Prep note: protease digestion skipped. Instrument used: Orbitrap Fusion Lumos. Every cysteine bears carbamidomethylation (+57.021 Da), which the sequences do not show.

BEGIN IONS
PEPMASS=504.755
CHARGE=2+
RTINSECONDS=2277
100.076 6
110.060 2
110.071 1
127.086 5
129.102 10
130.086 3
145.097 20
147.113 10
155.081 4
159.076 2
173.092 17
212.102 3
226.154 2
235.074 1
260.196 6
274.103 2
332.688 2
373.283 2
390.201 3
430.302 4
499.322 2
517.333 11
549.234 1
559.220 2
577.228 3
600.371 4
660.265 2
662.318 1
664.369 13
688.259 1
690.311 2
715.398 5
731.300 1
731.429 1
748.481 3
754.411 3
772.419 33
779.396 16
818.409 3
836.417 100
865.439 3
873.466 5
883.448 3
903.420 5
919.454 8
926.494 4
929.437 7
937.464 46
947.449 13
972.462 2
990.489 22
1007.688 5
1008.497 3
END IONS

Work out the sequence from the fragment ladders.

For the precursor at m/z 504.755 in charge state 2+, the neutral mass is 1007.495 Da.

y series, reading in from the C-terminus, initial value water plus a proton (19.018):
y1 147.113: +128.095 = K
y2 260.196: +113.083 = L/I
y3 373.283: +113.087 = L/I
y4 430.302: +57.019 = G
y5 517.333: +87.031 = S
y6 664.369: +147.036 = M(+15.99)
y7 779.396: +115.027 = D
y8 836.417: +57.021 = G
y9 937.464: +101.047 = T
From the end of the y ladder to the whole peptide (MH+): 71.04 = A

Answer: the peptide is ATGDM[+15.9949]SGLLK, with calculated mass 1007.496 Da. The masses do not tell L from I, so that choice is not read from the ladders.

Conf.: firm
Annotation: y8 836.417, y9 937.464, y8-CH4SO 772.419, a2 145.097, b2 173.092, y7 779.396, y6 664.369, y5 517.333, y1-H2O 129.102, y1 147.113, y9-H2O 919.454, y2 260.196, y9-CH4SO 873.466, y7-CH4SO 715.398, y4 430.302, y6-CH4SO 600.371, b2-H2O 155.081, b3-H2O 212.102, y8-H2O 818.409, prec 1008.497, y1-NH3 130.086, y7++ 390.201, internal-TG 159.076, internal-TGD 274.103, y6++ 332.688, y3 373.283, y5-H2O 499.322, b8-H2O 731.300, internal-M[+15.9949]S 235.074